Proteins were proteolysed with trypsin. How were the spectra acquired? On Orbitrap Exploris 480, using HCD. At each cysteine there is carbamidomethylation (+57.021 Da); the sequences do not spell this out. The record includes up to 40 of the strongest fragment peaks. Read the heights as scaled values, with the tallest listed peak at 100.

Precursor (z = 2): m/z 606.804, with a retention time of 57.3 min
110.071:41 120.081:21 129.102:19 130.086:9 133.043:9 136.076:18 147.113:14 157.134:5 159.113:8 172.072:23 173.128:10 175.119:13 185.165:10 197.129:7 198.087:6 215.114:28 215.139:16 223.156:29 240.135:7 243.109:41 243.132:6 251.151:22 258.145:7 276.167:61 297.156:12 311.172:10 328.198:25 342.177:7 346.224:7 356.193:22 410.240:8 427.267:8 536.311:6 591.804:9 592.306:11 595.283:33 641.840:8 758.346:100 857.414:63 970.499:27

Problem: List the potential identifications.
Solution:
* GGGALVYGFDTR: 99%

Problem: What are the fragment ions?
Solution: 758.35 y6+, 857.41 y7+, 276.17 y2+, 243.11 b4+, 595.28 y5+, 215.11 a4+, 970.50 y8+, 328.20 a5+, 172.07 b3+, 356.19 b5+, 120.08 Imm-F, 136.08 Imm-Y, 175.12 y1+

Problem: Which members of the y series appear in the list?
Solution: y1, y2, y5, y6, y7 and y8.